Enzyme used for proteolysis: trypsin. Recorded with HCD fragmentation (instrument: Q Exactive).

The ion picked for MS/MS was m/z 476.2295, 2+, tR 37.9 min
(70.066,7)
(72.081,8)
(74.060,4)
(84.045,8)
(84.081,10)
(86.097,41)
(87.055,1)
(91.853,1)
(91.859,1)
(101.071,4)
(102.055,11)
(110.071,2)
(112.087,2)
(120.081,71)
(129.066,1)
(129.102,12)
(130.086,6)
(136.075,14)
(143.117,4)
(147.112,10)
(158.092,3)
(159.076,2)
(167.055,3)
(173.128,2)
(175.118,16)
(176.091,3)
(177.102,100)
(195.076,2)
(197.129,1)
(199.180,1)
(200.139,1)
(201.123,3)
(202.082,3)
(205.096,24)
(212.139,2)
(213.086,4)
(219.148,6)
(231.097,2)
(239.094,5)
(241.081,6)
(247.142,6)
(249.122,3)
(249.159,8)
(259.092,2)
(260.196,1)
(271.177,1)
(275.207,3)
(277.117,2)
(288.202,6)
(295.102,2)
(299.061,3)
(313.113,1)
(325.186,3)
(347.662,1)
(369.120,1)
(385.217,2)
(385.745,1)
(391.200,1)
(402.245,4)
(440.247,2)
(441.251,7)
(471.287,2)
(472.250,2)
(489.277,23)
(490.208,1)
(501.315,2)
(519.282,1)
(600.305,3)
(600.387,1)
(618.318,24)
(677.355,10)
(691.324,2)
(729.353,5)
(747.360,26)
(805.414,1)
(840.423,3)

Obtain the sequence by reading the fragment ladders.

The neutral mass is 950.444 Da for the 2+ precursor at m/z 476.2295.

y series, read from the C-terminus, beginning at water plus a proton (19.018):
y1 175.118: +156.100 = R
y2 288.202: +113.084 = L/I
y3 402.245: +114.043 = N
y4 489.277: +87.032 = S
y5 618.318: +129.041 = E
y6 747.360: +129.042 = E
From the last y ion to the intact peptide (MH+): 204.09 = possibly F + G (order not shown)

Reading, N- to C-terminus: [204.09]EESNLR (unresolved stretches are given as masses). L stands for leucine or isoleucine, which have the same mass.

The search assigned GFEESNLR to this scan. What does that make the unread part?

Gap 204.09 -> GF (204.090)
Total: 950.446 Da calculated, 950.444 Da from the precursor.

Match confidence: very high
Peak labels: 84.045 -> Imm-E-H2O | 86.097 -> Imm-L/I | 87.055 -> Imm-N | 102.055 -> Imm-E | 112.087 -> Imm-R-NH3 | 120.081 -> Imm-F | 158.092 -> y1-NH3 | 175.118 -> y1 | 177.102 -> a2 | 202.082 -> int SN | 205.096 -> b2 | 231.097 -> int EE-CO | 241.081 -> int EE-H2O | 249.122 -> int FE-CO | 259.092 -> int EE | 271.177 -> y2-NH3 | 277.117 -> int FE | 288.202 -> y2 | 385.217 -> y3-NH3 | 402.245 -> y3 | 472.250 -> y4-NH3 | 489.277 -> y4 | 600.305 -> y5-H2O | 618.318 -> y5 | 729.353 -> y6-H2O | 747.360 -> y6